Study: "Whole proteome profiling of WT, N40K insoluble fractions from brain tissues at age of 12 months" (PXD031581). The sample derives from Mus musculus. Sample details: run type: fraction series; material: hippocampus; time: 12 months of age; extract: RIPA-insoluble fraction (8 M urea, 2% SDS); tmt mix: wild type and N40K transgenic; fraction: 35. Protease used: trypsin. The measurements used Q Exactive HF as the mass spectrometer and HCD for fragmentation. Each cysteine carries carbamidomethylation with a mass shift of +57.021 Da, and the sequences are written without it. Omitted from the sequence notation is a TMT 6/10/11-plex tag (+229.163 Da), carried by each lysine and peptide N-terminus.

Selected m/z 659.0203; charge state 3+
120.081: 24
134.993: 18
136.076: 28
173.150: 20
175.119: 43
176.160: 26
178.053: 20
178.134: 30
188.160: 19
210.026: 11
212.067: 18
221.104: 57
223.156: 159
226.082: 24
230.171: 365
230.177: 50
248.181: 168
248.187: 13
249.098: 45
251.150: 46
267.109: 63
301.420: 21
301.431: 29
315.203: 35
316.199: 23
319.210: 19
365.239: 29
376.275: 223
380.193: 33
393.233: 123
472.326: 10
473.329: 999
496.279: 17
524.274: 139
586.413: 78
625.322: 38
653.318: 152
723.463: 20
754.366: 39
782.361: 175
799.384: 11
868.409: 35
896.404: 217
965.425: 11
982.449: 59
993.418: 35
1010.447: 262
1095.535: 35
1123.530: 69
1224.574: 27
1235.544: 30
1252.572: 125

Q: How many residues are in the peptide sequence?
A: 12 amino acid residues.

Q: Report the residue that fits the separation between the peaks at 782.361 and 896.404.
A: The gap amounts to 114.043; the matching residue is asparagine (N) at residue mass 114.043.

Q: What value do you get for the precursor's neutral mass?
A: M = (m/z − 1.00728) × 3 = 1974.039 Da.

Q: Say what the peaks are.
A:
y2 473.329
whole tag 230.171
b6 1010.447
y1 376.275
b5 896.404
b4 782.361
int. HI-CO 223.156
b3 653.318
b2 524.274
b8 1252.572
b1 393.233
y3 586.413
b7 1123.530
int. EH 267.109
a6 982.449
int. HI 251.150
int. EH-H2O 249.098
a4 754.366
a3 625.322
b6-NH3 993.418
a7 1095.535
a5 868.409
int. LEH 380.193
b8-NH3 1235.544
a1 365.239
Imm-Y 136.076
a8 1224.574
a2 496.279

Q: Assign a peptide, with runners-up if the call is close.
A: YMEENNLEHIPK
ID confidence: 99%